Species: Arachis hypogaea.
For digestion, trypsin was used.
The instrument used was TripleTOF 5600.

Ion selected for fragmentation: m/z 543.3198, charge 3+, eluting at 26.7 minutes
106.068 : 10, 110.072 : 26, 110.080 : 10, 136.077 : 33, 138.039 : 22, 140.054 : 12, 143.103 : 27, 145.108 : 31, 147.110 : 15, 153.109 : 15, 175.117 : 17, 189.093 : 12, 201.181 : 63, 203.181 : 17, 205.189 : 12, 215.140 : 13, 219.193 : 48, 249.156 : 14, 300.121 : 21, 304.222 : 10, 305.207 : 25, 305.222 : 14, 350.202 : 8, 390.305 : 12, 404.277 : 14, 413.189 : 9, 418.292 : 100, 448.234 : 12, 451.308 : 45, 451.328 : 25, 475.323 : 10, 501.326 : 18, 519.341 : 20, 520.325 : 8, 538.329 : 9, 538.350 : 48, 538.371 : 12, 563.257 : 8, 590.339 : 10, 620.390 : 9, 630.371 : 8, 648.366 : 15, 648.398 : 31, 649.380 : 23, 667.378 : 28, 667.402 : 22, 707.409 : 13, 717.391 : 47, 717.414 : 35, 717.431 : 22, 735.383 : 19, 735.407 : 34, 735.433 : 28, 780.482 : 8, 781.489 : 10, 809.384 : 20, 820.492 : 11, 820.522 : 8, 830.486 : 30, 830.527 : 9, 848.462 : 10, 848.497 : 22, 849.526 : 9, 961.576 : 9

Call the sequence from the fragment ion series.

The 3+ precursor at m/z 543.3198 corresponds to a neutral mass of 1626.938 Da.

y ions in order from the C-terminus, measured from water plus a proton (19.018):
y1 451.308: +432.290 = K(+304.21)
y2 538.350: +87.042 = S
y3 667.402: +129.052 = E
y4 780.482: +113.080 = L/I
The gap from the last y ion to the whole peptide (MH+) is 847.46, which corresponds to a gap of unknown composition

The b ions, taken from the N-terminus, build up from a proton (1.007):
b1 418.292: +417.285 = L/I with the terminal +304.21
b2 519.341: +101.049 = T
b3 648.398: +129.057 = E
b5 848.497: +200.099 = tentatively A + E, or L/I + S, or T + V, order unknown
b6 961.576: +113.079 = L/I
From the final b ion to the full peptide (MH+, water subtracted): 648.36 = a gap of unknown composition

That gives [iTRAQ8plex]-LTE(200.099 Da)LESK[iTRAQ8plex]; these steps do not settle the rest. L is written for L/I.

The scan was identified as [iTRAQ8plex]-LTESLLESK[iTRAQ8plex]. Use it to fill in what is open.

The gap of 200.099 is SL, calculated 200.116.
Calculated mass 1626.965 Da; observed 1626.938 Da.

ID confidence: very high, 99%
Annotated peaks: 305.21 is intact tag; 390.31 is a_1; 418.29 is b_1; 451.31 is y_1; 501.33 is b_2-H2O; 519.34 is b_2; 520.33 is y_2-H2O; 538.35 is y_2; 620.39 is a_3; 630.37 is b_3-H2O; 648.40 is b_3; 649.38 is y_3-H2O; 667.40 is y_3; 707.41 is a_4; 717.41 is b_4-H2O; 735.41 is b_4; 780.48 is y_4; 820.49 is a_5; 830.49 is b_5-H2O; 848.50 is b_5; 961.58 is b_6